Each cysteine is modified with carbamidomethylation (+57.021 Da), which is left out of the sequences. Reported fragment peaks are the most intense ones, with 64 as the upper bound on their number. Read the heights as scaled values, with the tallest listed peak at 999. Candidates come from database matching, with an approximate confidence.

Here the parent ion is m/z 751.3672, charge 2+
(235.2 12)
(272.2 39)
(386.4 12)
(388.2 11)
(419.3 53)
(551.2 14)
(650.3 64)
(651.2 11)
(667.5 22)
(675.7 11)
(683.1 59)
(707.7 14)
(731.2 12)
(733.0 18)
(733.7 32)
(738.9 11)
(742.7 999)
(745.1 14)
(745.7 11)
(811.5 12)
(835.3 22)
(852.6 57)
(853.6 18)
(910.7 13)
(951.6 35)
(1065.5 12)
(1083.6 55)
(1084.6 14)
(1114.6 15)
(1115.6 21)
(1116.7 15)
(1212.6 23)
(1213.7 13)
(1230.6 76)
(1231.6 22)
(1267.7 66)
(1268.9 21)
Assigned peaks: 272.2 -> y2 | 419.3 -> y3 | 667.5 -> y5 | 852.6 -> y7 | 951.6 -> y8 | 1083.6 -> b11 | 1230.6 -> b12 | 1212.6 -> b12-18 | 742.7 -> parent-18^2 | 853.6 -> y7 isotope | 1084.6 -> b11 isotope | 1231.6 -> b12 isotope
Interpretation: AMAGGYVGQTFFPR (0.99)
Formula: C69H100N18O18S; Calculated mass: 1500.7184 Da; Intensity explained: 73%; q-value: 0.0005; Neutral mass: 1500.720 Da; Order not fixed by the main ion series: A1-Y6, G8-Q9, T10-F11, P13-R14

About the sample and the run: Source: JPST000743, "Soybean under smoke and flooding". Recorded for this sample: organism: Glycine max. The digestion used trypsin. The experiment used LTQ Orbitrap as its mass spectrometer. Fragment m/z values are accurate only to about 0.5.